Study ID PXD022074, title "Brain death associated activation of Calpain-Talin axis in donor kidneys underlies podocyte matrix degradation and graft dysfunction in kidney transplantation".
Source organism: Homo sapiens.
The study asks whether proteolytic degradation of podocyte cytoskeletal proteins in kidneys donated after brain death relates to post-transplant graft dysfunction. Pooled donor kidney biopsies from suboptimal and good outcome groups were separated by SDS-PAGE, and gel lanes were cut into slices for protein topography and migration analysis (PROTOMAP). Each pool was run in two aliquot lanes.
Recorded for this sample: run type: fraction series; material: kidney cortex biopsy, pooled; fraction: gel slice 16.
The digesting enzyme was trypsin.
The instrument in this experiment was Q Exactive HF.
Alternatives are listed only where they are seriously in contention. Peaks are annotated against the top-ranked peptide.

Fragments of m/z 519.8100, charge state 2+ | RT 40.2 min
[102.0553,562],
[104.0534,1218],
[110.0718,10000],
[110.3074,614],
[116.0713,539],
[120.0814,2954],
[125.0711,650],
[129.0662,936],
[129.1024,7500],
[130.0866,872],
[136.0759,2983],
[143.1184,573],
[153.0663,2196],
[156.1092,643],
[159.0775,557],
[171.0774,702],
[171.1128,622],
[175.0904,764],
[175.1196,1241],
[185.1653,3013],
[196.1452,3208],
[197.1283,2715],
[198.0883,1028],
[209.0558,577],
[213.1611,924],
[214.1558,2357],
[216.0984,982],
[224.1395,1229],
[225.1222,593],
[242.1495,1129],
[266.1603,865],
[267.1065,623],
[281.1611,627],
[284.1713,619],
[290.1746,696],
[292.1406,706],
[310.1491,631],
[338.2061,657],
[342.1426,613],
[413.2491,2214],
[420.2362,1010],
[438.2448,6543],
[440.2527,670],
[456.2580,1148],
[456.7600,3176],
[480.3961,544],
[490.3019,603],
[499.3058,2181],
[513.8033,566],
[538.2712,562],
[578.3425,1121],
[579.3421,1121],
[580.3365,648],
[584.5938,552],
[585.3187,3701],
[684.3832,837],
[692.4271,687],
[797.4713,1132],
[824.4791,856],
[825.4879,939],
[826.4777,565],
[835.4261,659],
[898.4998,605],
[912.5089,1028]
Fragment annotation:
m/z 284.1713: y2 +HK
m/z 438.2448: y4 +PG
m/z 585.3187: y5 +F
m/z 684.3832: y6 +V
m/z 797.4713: y7 +L
m/z 242.1495: b2 +QL
m/z 129.1024: y1-H2O
m/z 130.0866: y1-NH3
m/z 266.1603: y2-H2O
m/z 420.2362: y4-H2O
m/z 224.1395: b2-H2O
m/z 225.1222: b2-NH3
m/z 338.2061: b3-NH3
m/z 214.1558: a2
m/z 292.1406: internal PGH
m/z 110.0718: H immonium
m/z 120.0814: F immonium
First choice: QLLVFPGHK
Reliability: 99%
Mods: none; Monoisotopic mass: 1037.6022 Da; Intensity explained: 46%; Cleavages seen: 5 of 8; Protein: WD repeat domain phosphoinositide-interacting protein 4 (WDR45, Q9Y484); Position in protein: 157-165; Protein's organism: Homo sapiens; Residues the ladder does not order: Q1-L2, P6-G7, H8-K9